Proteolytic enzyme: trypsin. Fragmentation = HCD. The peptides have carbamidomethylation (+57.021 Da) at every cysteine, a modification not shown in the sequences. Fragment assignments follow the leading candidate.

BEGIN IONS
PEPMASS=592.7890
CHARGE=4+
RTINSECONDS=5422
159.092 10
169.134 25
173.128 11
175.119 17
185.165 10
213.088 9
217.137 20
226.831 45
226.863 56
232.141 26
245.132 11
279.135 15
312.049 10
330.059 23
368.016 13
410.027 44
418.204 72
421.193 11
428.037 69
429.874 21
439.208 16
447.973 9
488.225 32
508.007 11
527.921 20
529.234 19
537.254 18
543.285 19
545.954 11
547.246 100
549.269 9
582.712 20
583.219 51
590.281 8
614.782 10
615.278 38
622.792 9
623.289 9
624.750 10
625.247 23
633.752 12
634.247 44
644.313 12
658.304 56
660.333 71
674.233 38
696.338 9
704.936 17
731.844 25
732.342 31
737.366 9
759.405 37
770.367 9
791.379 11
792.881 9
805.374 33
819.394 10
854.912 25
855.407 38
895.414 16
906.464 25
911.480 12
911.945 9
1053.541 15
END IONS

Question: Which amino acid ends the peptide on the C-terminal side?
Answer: That is arginine (R).

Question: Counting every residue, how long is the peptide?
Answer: The peptide is 20 residues long.

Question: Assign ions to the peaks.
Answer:
y1 +R 175.12
y2 +G 232.14
y4 +GE 418.20
y5 +E 547.25
y6 +I 660.33
y7 +V 759.41
y8 +F 906.46
y9 +F 1053.54
y12^2+ +PWH 737.37
b5 549.27
b8 +SMQ 895.41
b11^2+ +PWH 658.30
b11^3+ 439.21
b12^2+ +F 731.84
b12^3+ 488.23
b13^2+ +F 805.37
b13^3+ 537.25
b14^2+ +V 854.91
y5-18 529.23
y13-17^2+ 792.88
int(PD) 213.09
Imm-W 159.09
b12^2+ isotope 732.34
b14^2+ isotope 855.41

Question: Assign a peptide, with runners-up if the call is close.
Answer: APDHKSMQPWHFFVIEGEGR 99%

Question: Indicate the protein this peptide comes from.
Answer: Putative NAD(P)H nitroreductase YdjA (ydjA, P0ACY2), residues 36 to 55.

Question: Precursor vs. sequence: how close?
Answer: The calculated m/z is 592.7877, so the error is +2.1 ppm.